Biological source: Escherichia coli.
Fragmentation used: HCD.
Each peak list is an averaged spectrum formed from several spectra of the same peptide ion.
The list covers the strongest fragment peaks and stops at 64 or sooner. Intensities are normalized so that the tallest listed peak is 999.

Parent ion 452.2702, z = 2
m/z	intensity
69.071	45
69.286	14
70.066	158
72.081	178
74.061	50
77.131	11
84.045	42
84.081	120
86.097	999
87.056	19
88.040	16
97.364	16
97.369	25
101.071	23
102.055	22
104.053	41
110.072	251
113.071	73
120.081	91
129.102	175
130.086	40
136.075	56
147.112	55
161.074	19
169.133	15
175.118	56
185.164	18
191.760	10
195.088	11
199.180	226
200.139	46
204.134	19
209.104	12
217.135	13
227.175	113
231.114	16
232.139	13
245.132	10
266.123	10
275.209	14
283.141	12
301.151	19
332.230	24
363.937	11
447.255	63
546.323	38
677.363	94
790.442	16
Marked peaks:
y1 147.112
y2 275.209
y3 332.230
y4 447.255
y5 546.323
y6 677.363
y7 790.442
b2 227.175
y1-H2O 129.102
y1-NH3 130.086
a2 199.180
int LM-CO 217.135
int MV 231.114
int LM 245.132
int DGK 301.151
imm. V 72.081
imm. K-NH3 84.081
imm. L/I 86.097
imm. D 88.040
imm. M 104.053
Sequence: ILMVDGKK [99%]
Mods: none | Formula: C40H74N10O11S | Calculated monoisotopic mass: 902.5259 Da | Explained intensity: 66% | Species: Escherichia coli